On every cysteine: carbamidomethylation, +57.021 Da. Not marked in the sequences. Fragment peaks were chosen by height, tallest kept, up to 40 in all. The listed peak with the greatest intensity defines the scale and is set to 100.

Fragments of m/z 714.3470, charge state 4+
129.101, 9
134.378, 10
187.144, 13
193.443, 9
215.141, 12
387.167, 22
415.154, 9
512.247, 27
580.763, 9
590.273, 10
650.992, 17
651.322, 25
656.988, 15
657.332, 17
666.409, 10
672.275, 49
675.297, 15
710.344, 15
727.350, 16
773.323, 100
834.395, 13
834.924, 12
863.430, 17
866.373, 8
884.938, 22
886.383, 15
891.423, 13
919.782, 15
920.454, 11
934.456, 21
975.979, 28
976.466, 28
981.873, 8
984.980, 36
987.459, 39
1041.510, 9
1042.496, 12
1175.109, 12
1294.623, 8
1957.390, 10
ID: PSM[Oxidation]TLEPNKDLRPGDTVTITCSSYR
Confidence in the match: highly likely
Other contenders: none found
PTMs: oxidation on M3 | Chemical formula: C119H196N34O43S2 | Bonds covered: 11 of 24 | Measured neutral mass: 2853.359 Da | Stretches of unproven order: S2-E6, P7-N8, K9-D10, L11-D15, S22-R25
Explained peaks: 512.247 -> y(4), 672.275 -> y(5), 773.323 -> y(6), 387.167 -> y(6)++, 987.459 -> y(8), 863.430 -> y(15)++, 727.350 -> y(19)+++, 919.782 -> y(24)+++, 675.297 -> b(6), 886.383 -> b(8), 834.395 -> b(15)++, 884.938 -> b(16)++, 934.456 -> b(17)++, 984.980 -> b(18)++, 656.988 -> b(18)+++, 1041.510 -> b(19)++, 415.154 -> b(4)-H2O, 975.979 -> b(18)-H2O++, 976.466 -> b(18)-NH3++

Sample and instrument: organism=Homo sapiens. Proteins were cut into peptides with trypsin. Dissociation method: HCD.